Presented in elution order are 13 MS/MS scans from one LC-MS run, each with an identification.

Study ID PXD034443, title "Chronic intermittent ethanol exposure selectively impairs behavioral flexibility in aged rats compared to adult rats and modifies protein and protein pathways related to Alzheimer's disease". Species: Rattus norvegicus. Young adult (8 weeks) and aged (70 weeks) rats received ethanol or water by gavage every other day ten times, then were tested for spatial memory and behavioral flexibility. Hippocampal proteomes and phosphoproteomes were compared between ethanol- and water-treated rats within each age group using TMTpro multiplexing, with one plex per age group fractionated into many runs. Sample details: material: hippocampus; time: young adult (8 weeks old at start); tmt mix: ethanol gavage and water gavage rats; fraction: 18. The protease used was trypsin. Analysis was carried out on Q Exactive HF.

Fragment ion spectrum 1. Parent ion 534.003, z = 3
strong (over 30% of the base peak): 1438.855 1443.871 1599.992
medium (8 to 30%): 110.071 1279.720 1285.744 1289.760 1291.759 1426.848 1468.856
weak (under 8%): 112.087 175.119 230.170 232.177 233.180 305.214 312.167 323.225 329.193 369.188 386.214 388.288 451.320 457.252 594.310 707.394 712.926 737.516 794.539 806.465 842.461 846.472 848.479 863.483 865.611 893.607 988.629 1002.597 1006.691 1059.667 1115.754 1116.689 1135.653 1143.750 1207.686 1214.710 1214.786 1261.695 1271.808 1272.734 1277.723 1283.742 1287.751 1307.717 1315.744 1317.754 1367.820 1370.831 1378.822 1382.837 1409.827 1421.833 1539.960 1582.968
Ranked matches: {"(+304.21)-K(+304.21)GVLHAGPGR": "strong, 90%"}
Fragment ions:
110.071,immonium H
112.087,immonium R-NH3
175.119,y(1)
305.214,whole tag
312.167,y(3)-NH3
329.193,y(3)
369.188,y(4)-NH3
386.214,y(4)
457.252,y(5)
594.310,y(6)
707.394,y(7)
737.516,b(1)
794.539,b(2)
806.465,y(8)
863.483,y(9)
865.611,a(3)
893.607,b(3)
1006.691,b(4)
1115.754,a(5)
1143.750,b(5)
1214.786,b(6)
1271.808,b(7)
1599.992,precursor

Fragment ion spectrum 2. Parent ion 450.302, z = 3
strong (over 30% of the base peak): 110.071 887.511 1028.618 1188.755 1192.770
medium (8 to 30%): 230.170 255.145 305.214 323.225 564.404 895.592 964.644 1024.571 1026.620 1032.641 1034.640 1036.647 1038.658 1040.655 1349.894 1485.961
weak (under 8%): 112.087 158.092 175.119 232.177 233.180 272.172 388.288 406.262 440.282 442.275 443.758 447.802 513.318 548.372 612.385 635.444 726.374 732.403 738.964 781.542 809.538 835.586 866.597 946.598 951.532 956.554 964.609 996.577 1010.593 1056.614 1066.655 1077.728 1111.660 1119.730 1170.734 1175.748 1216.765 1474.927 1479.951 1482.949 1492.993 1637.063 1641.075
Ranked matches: {"(+304.21)-K(+304.21)VAGLPR": "strong, 90%"}
Fragment ions:
112.087,immonium R-NH3
158.092,y(1)-NH3
175.119,y(1)
255.145,y(2)-NH3
272.172,y(2)
305.214,whole tag
442.275,y(4)
513.318,y(5)
612.385,y(6)
964.644,b(4)
1077.728,b(5)

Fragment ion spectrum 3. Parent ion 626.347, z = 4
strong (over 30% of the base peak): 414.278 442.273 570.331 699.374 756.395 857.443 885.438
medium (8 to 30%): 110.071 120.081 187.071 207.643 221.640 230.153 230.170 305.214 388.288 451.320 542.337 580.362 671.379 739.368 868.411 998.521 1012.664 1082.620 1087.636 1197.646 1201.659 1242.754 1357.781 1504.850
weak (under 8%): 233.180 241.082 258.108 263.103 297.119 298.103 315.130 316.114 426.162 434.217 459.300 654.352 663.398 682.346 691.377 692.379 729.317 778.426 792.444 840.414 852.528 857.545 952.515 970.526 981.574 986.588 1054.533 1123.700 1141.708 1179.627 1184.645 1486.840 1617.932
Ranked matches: {"(+304.21)-HQEGEIFDTEK(+304.21)EK(+304.21)": "very strong, 99%"}
Fragment ions:
110.071,immonium H
120.081,immonium F
187.071,internal EG
221.640,b(1)²⁺
258.108,internal QE
263.103,internal FD
297.119,internal QEG-H2O
298.103,internal EGE-H2O
305.214,whole tag
315.130,internal QEG
316.114,internal EGE
414.278,a(1)
434.217,b(5)-H2O²⁺
442.273,b(1)
451.320,y(1)
542.337,a(2)
570.331,b(2)
580.362,y(2)
663.398,internal TEK(+304.21)
671.379,a(3)
682.346,b(3)-NH3
699.374,b(3)
739.368,b(4)-NH3
756.395,b(4)
778.426,internal DTEK(+304.21)
792.444,internal TEK(+304.21)E
857.443,a(5)
868.411,b(5)-NH3
885.438,b(5)
970.526,a(6)
998.521,b(6)
1012.664,y(3)
1123.700,y(4)-H2O
1141.708,y(4)
1242.754,y(5)
1357.781,y(6)
1486.840,y(7)-H2O
1504.850,y(7)
1617.932,y(8)

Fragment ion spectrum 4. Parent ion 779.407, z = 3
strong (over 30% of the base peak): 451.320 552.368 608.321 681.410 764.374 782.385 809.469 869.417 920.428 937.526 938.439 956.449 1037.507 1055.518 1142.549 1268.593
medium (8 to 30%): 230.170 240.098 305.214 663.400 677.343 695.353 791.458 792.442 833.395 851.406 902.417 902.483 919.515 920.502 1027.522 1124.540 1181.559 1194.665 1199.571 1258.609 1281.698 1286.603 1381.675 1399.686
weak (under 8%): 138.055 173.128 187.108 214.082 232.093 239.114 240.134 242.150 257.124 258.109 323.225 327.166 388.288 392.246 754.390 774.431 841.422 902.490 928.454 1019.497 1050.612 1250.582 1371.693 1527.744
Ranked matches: {"(+304.21)-STDSSSSVSGSLQQETK(+304.21)": "very strong, 99%"}
Fragment ions:
187.108,internal SV
214.082,internal SGS-H2O
232.093,internal SGS
240.098,internal QE-H2O
242.150,internal LQ
257.124,internal QQ
258.109,internal QE
305.214,whole tag
392.246,b(1)
451.320,y(1)
552.368,y(2)
608.321,b(3)
663.400,y(3)-H2O
677.343,b(4)-H2O
681.410,y(3)
695.353,b(4)
754.390,a(5)
764.374,b(5)-H2O
782.385,b(5)
791.458,y(4)-H2O
792.442,y(4)-NH3
809.469,y(4)
841.422,a(6)
851.406,b(6)-H2O
869.417,b(6)
919.515,y(5)-H2O
920.502,y(5)-NH3
928.454,a(7)
937.526,y(5)
938.439,b(7)-H2O
956.449,b(7)
1027.522,a(8)
1037.507,b(8)-H2O
1050.612,y(6)
1055.518,b(8)
1124.540,b(9)-H2O
1142.549,b(9)
1181.559,b(10)-H2O
1194.665,y(8)
1199.571,b(10)
1258.609,a(11)
1268.593,b(11)-H2O
1281.698,y(9)
1286.603,b(11)
1371.693,a(12)
1381.675,b(12)-H2O
1399.686,b(12)
1527.744,b(13)

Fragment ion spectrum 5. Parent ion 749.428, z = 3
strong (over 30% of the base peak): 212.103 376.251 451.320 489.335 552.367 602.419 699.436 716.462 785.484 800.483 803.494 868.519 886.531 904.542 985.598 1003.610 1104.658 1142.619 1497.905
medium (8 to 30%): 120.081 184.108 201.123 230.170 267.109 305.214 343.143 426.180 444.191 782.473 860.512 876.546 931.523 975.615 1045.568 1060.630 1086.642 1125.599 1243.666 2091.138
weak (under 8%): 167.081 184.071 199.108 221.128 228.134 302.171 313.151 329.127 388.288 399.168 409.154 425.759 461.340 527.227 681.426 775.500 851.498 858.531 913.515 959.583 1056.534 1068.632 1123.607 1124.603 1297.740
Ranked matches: {"(+304.21)-AIINSTVTPNMTFTK(+304.21)": "very strong, 99%"}
Fragment ions:
120.081,immonium F
184.108,internal PN-CO
199.108,internal TP
201.123,internal TV
212.103,internal PN
228.134,internal IN
302.171,internal TVT
305.214,whole tag
313.151,internal TPN
343.143,internal PNM
376.251,b(1)
444.191,internal TPNM
451.320,y(1)
461.340,a(2)
489.335,b(2)
552.367,y(2)
602.419,b(3)
681.426,y(3)-H2O
699.436,y(3)
716.462,b(4)
775.500,a(5)
782.473,y(4)-H2O
785.484,b(5)-H2O
800.483,y(4)
803.494,b(5)
876.546,a(6)
886.531,b(6)-H2O
904.542,b(6)
913.515,y(5)-H2O
931.523,y(5)
975.615,a(7)
985.598,b(7)-H2O
1003.610,b(7)
1045.568,y(6)
1086.642,b(8)-H2O
1104.658,b(8)
1124.603,y(7)-H2O
1125.599,y(7)-NH3
1142.619,y(7)
1243.666,y(8)
1297.740,b(10)-H2O

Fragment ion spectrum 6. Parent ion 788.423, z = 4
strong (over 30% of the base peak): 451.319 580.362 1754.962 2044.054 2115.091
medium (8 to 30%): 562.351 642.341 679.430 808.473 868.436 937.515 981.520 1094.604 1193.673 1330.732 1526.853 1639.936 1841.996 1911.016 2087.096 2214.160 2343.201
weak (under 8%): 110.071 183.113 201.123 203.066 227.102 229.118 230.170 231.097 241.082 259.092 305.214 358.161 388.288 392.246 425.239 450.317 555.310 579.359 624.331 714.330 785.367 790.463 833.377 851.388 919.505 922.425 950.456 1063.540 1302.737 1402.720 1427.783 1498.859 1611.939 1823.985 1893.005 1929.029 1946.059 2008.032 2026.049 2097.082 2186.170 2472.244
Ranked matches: {"(+304.21)-SYSPELIVHPVLDSSDAVEEVEK(+304.21)": "very strong, 99%"}
Fragment ions:
110.071,immonium H
201.123,internal LD-CO
203.066,internal DS
227.102,internal PE
229.118,internal LD
231.097,internal EE-CO
241.082,internal EE-H2O
259.092,internal EE
305.214,whole tag
358.161,internal VEE
392.246,b(1)
425.239,internal PVLD
451.319,y(1)
555.310,b(2)
562.351,y(2)-H2O
580.362,y(2)
624.331,b(3)-H2O
642.341,b(3)
679.430,y(3)
790.463,y(4)-H2O
808.473,y(4)
868.436,b(5)
919.505,y(5)-H2O
937.515,y(5)
981.520,b(6)
1094.604,b(7)
1193.673,b(8)
1302.737,a(9)
1330.732,b(9)
1427.783,b(10)
1498.859,a(11)
1526.853,b(11)
1611.939,a(12)
1639.936,b(12)
1754.962,b(13)
1823.985,b(14)-H2O
1841.996,b(14)
1911.016,b(15)-H2O
1929.029,b(15)
2026.049,b(16)-H2O
2044.054,b(16)
2087.096,a(17)
2097.082,b(17)-H2O
2115.091,b(17)
2186.170,a(18)
2214.160,b(18)
2343.201,b(19)
2472.244,b(20)

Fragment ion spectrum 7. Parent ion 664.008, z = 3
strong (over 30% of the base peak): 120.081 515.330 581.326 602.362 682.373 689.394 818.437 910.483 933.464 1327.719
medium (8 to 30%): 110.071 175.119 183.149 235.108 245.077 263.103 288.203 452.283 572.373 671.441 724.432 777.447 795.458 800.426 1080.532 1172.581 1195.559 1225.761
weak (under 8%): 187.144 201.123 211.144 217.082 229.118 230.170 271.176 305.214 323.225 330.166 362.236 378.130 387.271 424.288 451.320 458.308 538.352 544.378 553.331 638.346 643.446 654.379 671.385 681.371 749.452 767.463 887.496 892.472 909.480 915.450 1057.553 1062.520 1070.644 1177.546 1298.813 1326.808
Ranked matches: {"(+304.21)-FETIDFDESSGAVLR": "very strong, 99%"}
Fragment ions:
120.081,immonium F
175.119,y(1)
201.123,internal ID-CO
217.082,internal ES
229.118,internal ID
235.108,internal DF-CO
245.077,internal DE
263.103,internal DF
271.176,y(2)-NH3
288.203,y(2)
305.214,whole tag
330.166,internal TID
378.130,internal DFD
387.271,y(3)
424.288,a(1)
452.283,b(1)
458.308,y(4)
515.330,y(5)
553.331,a(2)
581.326,b(2)
602.362,y(6)
654.379,a(3)
671.385,y(7)-H2O
682.373,b(3)
689.394,y(7)
767.463,a(4)
777.447,b(4)-H2O
795.458,b(4)
800.426,y(8)-H2O
818.437,y(8)
892.472,b(5)-H2O
910.483,b(5)
915.450,y(9)-H2O
933.464,y(9)
1057.553,b(6)
1062.520,y(10)-H2O
1080.532,y(10)
1172.581,b(7)
1177.546,y(11)-H2O
1195.559,y(11)

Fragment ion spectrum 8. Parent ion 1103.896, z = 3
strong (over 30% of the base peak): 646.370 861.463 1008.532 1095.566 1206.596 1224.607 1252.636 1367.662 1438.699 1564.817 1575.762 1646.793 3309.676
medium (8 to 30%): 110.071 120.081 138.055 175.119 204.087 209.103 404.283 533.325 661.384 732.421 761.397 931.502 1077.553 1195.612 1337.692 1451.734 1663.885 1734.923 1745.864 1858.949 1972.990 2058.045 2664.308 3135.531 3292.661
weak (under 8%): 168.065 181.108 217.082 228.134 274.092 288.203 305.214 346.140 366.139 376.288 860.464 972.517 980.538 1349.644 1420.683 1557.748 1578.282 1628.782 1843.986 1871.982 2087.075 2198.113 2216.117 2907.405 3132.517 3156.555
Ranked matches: {"(+304.21)-VEQAEFSELNLVAHADGTYAVDMQVLR": "very strong, 99%"}
Fragment ions:
110.071,immonium H
120.081,immonium F
175.119,y(1)
181.108,internal AH-CO
209.103,internal AH
217.082,internal SE
228.134,internal LN
288.203,y(2)
305.214,whole tag
346.140,internal VDM
376.288,a(1)
404.283,b(1)
533.325,b(2)
646.370,y(5)
661.384,b(3)
732.421,b(4)
761.397,y(6)
860.464,y(7)
861.463,b(5)
931.502,y(8)
980.538,a(6)
1008.532,b(6)
1077.553,b(7)-H2O
1095.566,b(7)
1195.612,y(10)
1206.596,b(8)-H2O
1224.607,b(8)
1252.636,y(11)
1337.692,b(9)
1349.644,y(12)-H2O
1367.662,y(12)
1420.683,y(13)-H2O
1438.699,y(13)
1451.734,b(10)
1557.748,y(14)-H2O
1564.817,b(11)
1575.762,y(14)
1628.782,y(15)-H2O
1646.793,y(15)
1663.885,b(12)
1734.923,b(13)
1745.864,y(16)
1843.986,a(14)
1858.949,y(17)
1871.982,b(14)
1972.990,y(18)
2058.045,b(16)
2198.113,b(18)-H2O
2216.117,b(18)
2664.308,b(22)
3309.676,precursor

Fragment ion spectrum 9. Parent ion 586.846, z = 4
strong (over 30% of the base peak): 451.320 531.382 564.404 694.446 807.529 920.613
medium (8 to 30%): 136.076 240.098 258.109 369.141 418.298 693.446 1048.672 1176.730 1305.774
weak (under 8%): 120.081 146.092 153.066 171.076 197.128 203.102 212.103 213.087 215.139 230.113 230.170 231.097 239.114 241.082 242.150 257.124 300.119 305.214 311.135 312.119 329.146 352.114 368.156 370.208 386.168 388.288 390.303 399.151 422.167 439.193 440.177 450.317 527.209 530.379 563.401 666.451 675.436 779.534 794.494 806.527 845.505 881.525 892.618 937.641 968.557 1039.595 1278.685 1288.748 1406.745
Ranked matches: {"(+304.21)-LLYLLQQEASSTELK(+304.21)": "very strong, 99%"}
Fragment ions:
136.076,immonium Y
203.102,internal TE-CO
213.087,internal TE-H2O
230.113,internal QE-CO
231.097,internal TE
240.098,internal QE-H2O
242.150,internal LQ
257.124,internal QQ
258.109,internal QE
305.214,whole tag
311.135,internal QEA-H2O
329.146,internal QEA
368.156,internal QQE-H2O
370.208,internal LQQ
386.168,internal QQE
390.303,a(1)
418.298,b(1)
451.320,y(1)
531.382,b(2)
564.404,y(2)
666.451,a(3)
675.436,y(3)-H2O
693.446,y(3)
694.446,b(3)
779.534,a(4)
794.494,y(4)
807.529,b(4)
881.525,y(5)
892.618,a(5)
920.613,b(5)
968.557,y(6)
1039.595,y(7)
1048.672,b(6)
1176.730,b(7)
1278.685,y(9)-H2O
1288.748,b(8)-NH3
1305.774,b(8)
1406.745,y(10)-H2O

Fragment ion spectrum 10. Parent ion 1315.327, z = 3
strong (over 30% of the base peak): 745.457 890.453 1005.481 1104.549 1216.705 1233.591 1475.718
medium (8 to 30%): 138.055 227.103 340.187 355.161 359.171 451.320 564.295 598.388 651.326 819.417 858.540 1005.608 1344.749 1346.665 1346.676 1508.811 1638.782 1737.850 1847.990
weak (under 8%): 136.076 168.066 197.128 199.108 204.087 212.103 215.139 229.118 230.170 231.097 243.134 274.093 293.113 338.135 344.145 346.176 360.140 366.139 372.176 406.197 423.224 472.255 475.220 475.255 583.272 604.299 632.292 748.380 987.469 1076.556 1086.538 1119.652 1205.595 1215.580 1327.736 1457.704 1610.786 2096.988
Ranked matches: {"(+304.21)-GSDSPAADVEIEYVTEEPEIYEPNFIFFK(+304.21)": "very strong, 99%"}
Fragment ions:
136.076,immonium Y
199.108,internal EP-CO
212.103,internal PN
215.139,internal EI-CO
227.103,internal EP
229.118,internal VE
231.097,internal TE
243.134,internal EI
293.113,internal EY
340.187,internal PEI
344.145,internal DVE
355.161,internal PAAD
359.171,internal PNF
360.140,internal TEE
372.176,internal EIE
406.197,internal IEY
451.320,y(1)
472.255,internal PNFI
564.295,b(3)
583.272,internal PAADVE
598.388,y(2)
632.292,internal PEIYE
651.326,b(4)
745.457,y(3)
748.380,b(5)
819.417,b(6)
858.540,y(4)
890.453,b(7)
987.469,b(8)-H2O
1005.481,b(8)
1005.608,y(5)
1076.556,a(9)
1086.538,b(9)-H2O
1104.549,b(9)
1119.652,y(6)
1205.595,a(10)
1215.580,b(10)-H2O
1216.705,y(7)
1233.591,b(10)
1327.736,y(8)-H2O
1346.676,b(11)
1457.704,b(12)-H2O
1475.718,b(12)
1508.811,y(9)
1610.786,a(13)
1638.782,b(13)
1737.850,b(14)
1847.990,y(12)
2096.988,b(17)

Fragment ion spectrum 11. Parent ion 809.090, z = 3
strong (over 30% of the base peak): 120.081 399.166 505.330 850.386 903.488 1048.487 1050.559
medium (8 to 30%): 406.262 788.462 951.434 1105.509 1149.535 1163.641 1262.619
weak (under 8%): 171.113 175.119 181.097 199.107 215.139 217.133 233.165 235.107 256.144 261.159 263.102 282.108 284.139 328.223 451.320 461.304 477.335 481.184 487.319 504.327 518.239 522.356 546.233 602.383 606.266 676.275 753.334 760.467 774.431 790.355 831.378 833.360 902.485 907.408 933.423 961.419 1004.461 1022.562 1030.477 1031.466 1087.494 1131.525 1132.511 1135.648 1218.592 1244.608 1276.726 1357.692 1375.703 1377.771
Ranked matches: {"(+304.21)-TVPWDFLLTPTPFGNMER": "very strong, 99%"}
Fragment ions:
120.081,immonium F
171.113,internal TP-CO
175.119,y(1)
181.097,internal TP-H2O
199.107,internal TP
215.139,internal LT
233.165,internal FL-CO
235.107,internal DF-CO
256.144,internal PW-CO
261.159,internal FL
263.102,internal DF
284.139,internal PW
328.223,internal LLT
399.166,internal PWD
406.262,b(1)
477.335,a(2)
487.319,b(2)-H2O
505.330,b(2)
546.233,internal PWDF
602.383,b(3)
606.266,y(5)
676.275,internal PFGNME
753.334,y(6)
760.467,a(4)
788.462,b(4)
833.360,y(7)-NH3
850.386,y(7)
903.488,b(5)
933.423,y(8)-H2O
951.434,y(8)
1022.562,a(6)
1030.477,y(9)-H2O
1031.466,y(9)-NH3
1048.487,y(9)
1050.559,b(6)
1131.525,y(10)-H2O
1132.511,y(10)-NH3
1135.648,a(7)
1149.535,y(10)
1163.641,b(7)
1244.608,y(11)-H2O
1262.619,y(11)
1276.726,b(8)
1357.692,y(12)-H2O
1375.703,y(12)
1377.771,b(9)

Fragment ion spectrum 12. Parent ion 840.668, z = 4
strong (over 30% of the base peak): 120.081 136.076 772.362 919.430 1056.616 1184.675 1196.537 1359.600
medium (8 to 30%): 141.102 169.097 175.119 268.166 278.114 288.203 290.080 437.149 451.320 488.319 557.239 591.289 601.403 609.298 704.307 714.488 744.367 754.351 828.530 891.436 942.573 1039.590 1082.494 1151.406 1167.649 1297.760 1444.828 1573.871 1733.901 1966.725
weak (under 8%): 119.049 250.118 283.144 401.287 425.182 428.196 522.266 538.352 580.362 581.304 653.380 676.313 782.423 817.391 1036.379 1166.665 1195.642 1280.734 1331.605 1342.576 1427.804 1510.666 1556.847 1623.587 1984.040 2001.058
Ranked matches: {"(+304.21)-GC(+57.02)SYFYNYPAVC(+57.02)EFLQNNNLLSIIR": "very strong, 99%"}
Fragment ions:
120.081,immonium F
136.076,immonium Y
141.102,internal PA-CO
169.097,internal PA
175.119,y(1)
250.118,internal YN-CO
268.166,internal PAV
278.114,internal YN
288.203,y(2)
290.080,internal C(+57.02)E
401.287,y(3)
425.182,internal FYN
428.196,internal PAVC(+57.02)
437.149,internal C(+57.02)EF
488.319,y(4)
522.266,b(2)
557.239,internal PAVC(+57.02)E
581.304,a(3)
591.289,b(3)-H2O
601.403,y(5)
609.298,b(3)
704.307,internal PAVC(+57.02)EF
714.488,y(6)
744.367,a(4)
754.351,b(4)-H2O
772.362,b(4)
828.530,y(7)
891.436,a(5)
919.430,b(5)
942.573,y(8)
1039.590,y(9)-NH3
1056.616,y(9)
1082.494,b(6)
1166.665,y(10)-H2O
1167.649,y(10)-NH3
1184.675,y(10)
1196.537,b(7)
1280.734,y(11)-NH3
1297.760,y(11)
1331.605,a(8)
1342.576,b(8)-NH3
1359.600,b(8)
1427.804,y(12)-NH3
1444.828,y(12)
1510.666,b(10)-NH3
1556.847,y(13)-NH3
1573.871,y(13)
1733.901,y(14)
1984.040,y(17)-NH3
2001.058,y(17)

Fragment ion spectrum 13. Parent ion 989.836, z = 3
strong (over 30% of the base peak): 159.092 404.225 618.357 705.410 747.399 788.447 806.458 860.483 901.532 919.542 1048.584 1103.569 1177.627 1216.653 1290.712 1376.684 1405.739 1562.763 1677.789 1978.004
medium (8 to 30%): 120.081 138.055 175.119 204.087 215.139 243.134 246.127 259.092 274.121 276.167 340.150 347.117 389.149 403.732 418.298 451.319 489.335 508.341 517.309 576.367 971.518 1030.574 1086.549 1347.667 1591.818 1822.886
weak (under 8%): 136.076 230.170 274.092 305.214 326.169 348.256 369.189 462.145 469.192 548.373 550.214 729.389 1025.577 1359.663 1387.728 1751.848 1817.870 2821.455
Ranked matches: {"(+304.21)-LASETLEELDWC(+57.02)LDQLETLQTR": "very strong, 99%"}
Fragment ions:
159.092,immonium W
175.119,y(1)
215.139,internal TL
243.134,internal LE
246.127,internal C(+57.02)L-CO
259.092,internal EE
274.121,internal C(+57.02)L
276.167,y(2)
305.214,whole tag
347.117,internal WC(+57.02)
389.149,internal C(+57.02)LD
404.225,y(3)
418.298,b(1)
462.145,internal DWC(+57.02)
489.335,b(2)
517.309,y(4)
548.373,a(3)
576.367,b(3)
618.357,y(5)
705.410,b(4)
729.389,y(6)-H2O
747.399,y(6)
788.447,b(5)-H2O
806.458,b(5)
860.483,y(7)
901.532,b(6)-H2O
919.542,b(6)
971.518,y(8)-NH3
1030.574,b(7)-H2O
1048.584,b(7)
1086.549,y(9)-NH3
1103.569,y(9)
1177.627,b(8)
1216.653,y(10)
1290.712,b(9)
1359.663,y(11)-NH3
1376.684,y(11)
1387.728,b(10)-H2O
1405.739,b(10)
1562.763,y(12)
1591.818,b(11)
1677.789,y(13)
1751.848,b(12)